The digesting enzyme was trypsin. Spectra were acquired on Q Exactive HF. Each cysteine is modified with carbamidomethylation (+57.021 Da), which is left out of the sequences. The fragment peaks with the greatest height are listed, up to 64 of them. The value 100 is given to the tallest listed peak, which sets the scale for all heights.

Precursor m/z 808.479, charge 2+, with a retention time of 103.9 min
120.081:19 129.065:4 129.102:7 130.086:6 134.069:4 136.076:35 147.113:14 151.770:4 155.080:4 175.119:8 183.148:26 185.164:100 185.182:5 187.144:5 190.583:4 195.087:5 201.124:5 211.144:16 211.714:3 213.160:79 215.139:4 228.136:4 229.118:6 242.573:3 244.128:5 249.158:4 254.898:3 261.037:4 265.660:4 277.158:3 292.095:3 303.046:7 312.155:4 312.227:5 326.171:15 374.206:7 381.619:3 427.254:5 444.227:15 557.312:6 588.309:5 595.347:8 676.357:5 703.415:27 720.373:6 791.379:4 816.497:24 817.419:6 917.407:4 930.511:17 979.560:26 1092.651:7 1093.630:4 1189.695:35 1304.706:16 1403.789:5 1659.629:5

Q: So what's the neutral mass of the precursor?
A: 1614.943 Da, which is the difference m/z − 1.00728 multiplied by 2.

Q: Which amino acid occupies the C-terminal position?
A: Lysine, symbol K.

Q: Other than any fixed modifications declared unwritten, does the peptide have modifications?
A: No modifications to list.

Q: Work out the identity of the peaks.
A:
a2	185.16
b2	213.16
Imm-Y	136.08
y10	1189.70
y6	703.42
y8	979.56
int(PL-CO)	183.15
y7	816.50
int(PL)	211.14
int(LGCL)	444.23
int(DPL)	326.17
y1	147.11
y10++	595.35
int(PLY)	374.21
y1-H2O	129.10
y9	1092.65
y1-NH3	130.09
b4	427.25
b3	312.23
y12	1403.79
int(VDP)	312.16

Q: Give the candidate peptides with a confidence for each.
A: LVVDPLYLGCLIIK
Confidence: confident

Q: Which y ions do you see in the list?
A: y1, y6, y7, y8, y9, y10 and y12.

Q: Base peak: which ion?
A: What appears at m/z 185.164 is a2, namely the first 2 residues (LV), charge 1+, minus CO.